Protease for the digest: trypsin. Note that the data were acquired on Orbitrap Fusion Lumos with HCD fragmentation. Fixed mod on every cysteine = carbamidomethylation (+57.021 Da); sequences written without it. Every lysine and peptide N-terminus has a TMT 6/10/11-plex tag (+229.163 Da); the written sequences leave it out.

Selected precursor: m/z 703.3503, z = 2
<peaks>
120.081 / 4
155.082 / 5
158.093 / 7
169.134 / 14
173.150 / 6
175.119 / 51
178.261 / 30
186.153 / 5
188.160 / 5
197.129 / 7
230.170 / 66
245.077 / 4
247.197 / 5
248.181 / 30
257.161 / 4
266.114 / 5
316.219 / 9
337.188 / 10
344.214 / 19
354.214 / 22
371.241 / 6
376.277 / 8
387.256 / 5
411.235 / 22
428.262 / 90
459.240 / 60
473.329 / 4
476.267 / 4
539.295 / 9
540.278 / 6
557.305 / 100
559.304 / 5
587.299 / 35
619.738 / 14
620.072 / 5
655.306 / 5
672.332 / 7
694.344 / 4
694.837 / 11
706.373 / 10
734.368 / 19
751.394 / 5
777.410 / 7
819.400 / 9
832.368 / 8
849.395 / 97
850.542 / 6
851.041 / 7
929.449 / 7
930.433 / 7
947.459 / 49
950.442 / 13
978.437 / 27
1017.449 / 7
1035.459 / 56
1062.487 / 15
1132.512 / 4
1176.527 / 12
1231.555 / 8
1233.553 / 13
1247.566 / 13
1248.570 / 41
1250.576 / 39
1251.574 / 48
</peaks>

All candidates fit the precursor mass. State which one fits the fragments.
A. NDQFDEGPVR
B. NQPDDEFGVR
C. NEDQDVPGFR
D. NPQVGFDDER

Final answer: A, NDQFDEGPVR. Ion types: b and y; matched: 16 for A, 5 for B, 6 for C and 4 for D.

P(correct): 99%
What each peak is: 557.305 y5; 849.395 b5; 428.262 y4; 230.170 cleaved tag; 459.240 b2; 1035.459 b7; 175.119 y1; 947.459 y8; 587.299 b3; 978.437 b6; 411.235 y4-NH3; 354.214 y3-NH3; 344.214 b1; 734.368 b4; 1062.487 y9; 169.134 internal PV-CO; 950.442 a6; 694.837 precursor-NH3++; 706.373 a4; 539.295 y5-H2O; 316.219 a1; 819.400 y7; 832.368 b5-NH3; 158.093 y1-NH3; 929.449 y8-H2O; 197.129 internal PV; 1017.449 b7-H2O; 930.433 y8-NH3; 672.332 y6; 371.241 y3; 540.278 y5-NH3; 559.304 a3; 155.082 internal GP; 655.306 y6-NH3; 245.077 internal DE; 1132.512 b8; 257.161 y2-NH3; 120.081 imm(F); 694.344 precursor-H2O++